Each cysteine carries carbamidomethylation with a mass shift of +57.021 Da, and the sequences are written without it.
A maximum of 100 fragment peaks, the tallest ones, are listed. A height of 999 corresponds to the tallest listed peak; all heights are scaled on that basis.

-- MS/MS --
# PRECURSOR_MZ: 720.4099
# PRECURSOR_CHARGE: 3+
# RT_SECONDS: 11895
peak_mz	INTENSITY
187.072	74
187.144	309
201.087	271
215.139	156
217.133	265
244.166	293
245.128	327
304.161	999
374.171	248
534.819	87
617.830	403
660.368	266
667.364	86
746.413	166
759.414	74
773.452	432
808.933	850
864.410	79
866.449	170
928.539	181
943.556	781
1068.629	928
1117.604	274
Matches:
- IRELSFLNSGVGILLKDER (confidence 0.90)
Mass error: -1.4 ppm
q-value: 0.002
Precursor neutral mass: 2158.208 Da
Order not fixed by the main ion series: I1-F6, L7-G10, G12-I13, L15-D17, E18-R19
Marked peaks: y2 at 304.161, y5 at 660.368, b6 at 746.413, y6 at 773.452, b17++ at 928.539, y8 at 943.556, b10 at 1117.604

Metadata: The sample comes from Pseudomonas putida KT2440. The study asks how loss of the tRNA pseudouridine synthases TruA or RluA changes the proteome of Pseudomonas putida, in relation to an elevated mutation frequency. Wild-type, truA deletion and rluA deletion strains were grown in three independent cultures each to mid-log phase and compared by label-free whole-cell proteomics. Experimental condition: strain: PaW85 (KT2440 isogenic); material: whole cells; genotype: truA deletion; medium: M9 glucose + casamino acids; time: mid-log phase. Proteins were digested with trypsin. The spectra were recorded on LTQ Orbitrap XL.